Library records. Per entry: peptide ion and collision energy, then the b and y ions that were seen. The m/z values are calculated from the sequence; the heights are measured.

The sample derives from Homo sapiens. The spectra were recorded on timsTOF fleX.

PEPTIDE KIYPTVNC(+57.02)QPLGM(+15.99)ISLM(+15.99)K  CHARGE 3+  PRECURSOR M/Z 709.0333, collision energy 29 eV
294.148 (43) [y2+]
405.250 (40) [b3+]
406.206 (72) [y7++]
488.750 (29) [b8++]
494.264 (50) [y4+]
511.275 (86) [y9++]
552.779 (75) [b9++]
575.304 (56) [y10++]
601.305 (41) [b10++]
603.350 (46) [b5+]
607.348 (32) [y5+]
655.319 (44) [y11++]
657.847 (87) [b11++]
686.358 (80) [b12++]
702.419 (63) [b6+]
712.341 (35) [y12++]
754.384 (15) [y6+]
761.875 (70) [y13++]
811.405 (84) [y7+]
812.399 (100) [y14++]
816.418 (68) [b14++]
816.461 (34) [b7+]
860.925 (50) [y15++]
924.489 (39) [y8+]
942.457 (54) [y16++]
976.492 (41) [b8+]
989.994 (42) [b17++]
1021.542 (83) [y9+]
1104.551 (65) [b9+]
1371.709 (7) [b12+]

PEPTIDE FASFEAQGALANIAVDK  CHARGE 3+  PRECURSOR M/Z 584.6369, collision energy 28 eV
219.113 (11) [b2+]
262.140 (7) [y2+]
306.145 (4) [b3+]
330.190 (2) [y6++]
361.208 (14) [y3+]
365.708 (11) [y7++]
422.250 (21) [y8++]
432.245 (6) [y4+]
453.213 (9) [b4+]
457.769 (5) [y9++]
486.280 (5) [y10++]
545.329 (22) [y5+]
550.309 (8) [y11++]
582.256 (35) [b5+]
585.828 (11) [y12++]
650.349 (5) [y13++]
653.293 (3) [b6+]
659.372 (47) [y6+]
723.883 (5) [y14++]
730.409 (100) [y7+]
767.399 (5) [y15++]
781.352 (17) [b7+]
802.918 (2) [y16++]
838.373 (40) [b8+]
843.493 (30) [y8+]
909.410 (37) [b9+]
914.531 (19) [y9+]
971.552 (50) [y10+]
1022.494 (10) [b10+]
1093.531 (3) [b11+]
1099.611 (5) [y11+]
1170.648 (4) [y12+]
1207.574 (3) [b12+]
1299.690 (1) [y13+]
1320.658 (6) [b13+]

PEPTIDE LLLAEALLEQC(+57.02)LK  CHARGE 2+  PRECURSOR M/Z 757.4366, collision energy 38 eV
227.175 (70) [b2+]
340.259 (55) [b3+]
411.297 (75) [b4+]
420.228 (48) [y3+]
540.339 (76) [b5+]
548.286 (52) [y4+]
611.376 (44) [b6+]
677.329 (67) [y5+]
724.460 (50) [b7+]
790.413 (100) [y6+]
837.544 (57) [b8+]
903.497 (42) [y7+]
966.587 (24) [b9+]
974.534 (74) [y8+]
1103.577 (7) [y9+]
1174.614 (22) [y10+]
1287.698 (19) [y11+]